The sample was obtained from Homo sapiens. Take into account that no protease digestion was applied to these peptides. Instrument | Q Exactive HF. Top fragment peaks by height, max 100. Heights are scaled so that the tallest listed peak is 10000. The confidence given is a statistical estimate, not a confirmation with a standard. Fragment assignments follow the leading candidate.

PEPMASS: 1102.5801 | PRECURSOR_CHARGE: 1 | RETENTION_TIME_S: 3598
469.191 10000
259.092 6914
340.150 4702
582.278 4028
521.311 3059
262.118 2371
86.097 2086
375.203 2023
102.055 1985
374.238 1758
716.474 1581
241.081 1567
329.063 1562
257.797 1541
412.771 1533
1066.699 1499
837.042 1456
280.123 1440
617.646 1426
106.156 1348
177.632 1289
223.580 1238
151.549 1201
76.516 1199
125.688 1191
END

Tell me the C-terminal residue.
The residue is lysine (K).

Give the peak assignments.
- y3+, 374.238
- y4+, 521.311
- b3+, 340.150
- b4+, 469.191
- b5+, 582.278
- internal EE-H2O, 241.081
- internal EE, 259.092
- internal FN, 262.118
- internal IFN, 375.203
- immonium L/I, 86.097
- immonium E, 102.055

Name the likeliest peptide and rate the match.
(pyro)-QVEEIFNLK (very likely)

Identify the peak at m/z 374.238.
At m/z 374.238: y3+, corresponding to the last 3 residues (NLK), charge 1+.

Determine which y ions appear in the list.
y3 and y4.